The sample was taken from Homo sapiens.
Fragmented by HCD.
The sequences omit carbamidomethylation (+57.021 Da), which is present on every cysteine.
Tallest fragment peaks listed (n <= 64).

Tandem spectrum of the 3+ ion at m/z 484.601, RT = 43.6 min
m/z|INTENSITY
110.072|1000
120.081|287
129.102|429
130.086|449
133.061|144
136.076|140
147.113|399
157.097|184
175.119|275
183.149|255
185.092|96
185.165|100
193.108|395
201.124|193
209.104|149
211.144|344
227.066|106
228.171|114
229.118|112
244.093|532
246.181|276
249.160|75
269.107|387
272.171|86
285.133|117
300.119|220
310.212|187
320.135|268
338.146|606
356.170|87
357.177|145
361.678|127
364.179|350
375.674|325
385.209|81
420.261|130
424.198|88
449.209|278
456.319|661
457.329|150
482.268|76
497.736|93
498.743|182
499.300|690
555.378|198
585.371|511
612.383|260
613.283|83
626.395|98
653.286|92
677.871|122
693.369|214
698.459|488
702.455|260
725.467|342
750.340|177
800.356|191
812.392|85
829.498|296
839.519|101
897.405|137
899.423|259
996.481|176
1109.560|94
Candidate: PSDLEAHFVPLVK
How sure: secure, 99%
Formula: C68H106N16O19; Theoretical neutral mass: 1450.7820 Da; Protein: Serine/threonine-protein phosphatase 2A 65 kDa regulatory subunit A alpha isoform (PPP2R1A, P30153); Residues: 121-133
Assigned peaks: 147.113 (y1), 246.181 (y2), 456.319 (y4), 702.455 (y6), 839.519 (y7), 420.261 (y7 2+), 677.871 (y12 2+), 185.092 (b2), 300.119 (b3), 613.283 (b6), 750.340 (b7), 375.674 (b7 2+), 897.405 (b8), 449.209 (b8 2+), 996.481 (b9), 498.743 (b9 2+), 129.102 (y1-H2O), 130.086 (y1-NH3), 228.171 (y2-H2O), 157.097 (a2), 310.212 (VPL internal), 320.135 (EAH-H2O internal), 338.146 (EAH internal), 356.170 (AHF internal), 110.072 (immonium H), 120.081 (immonium F)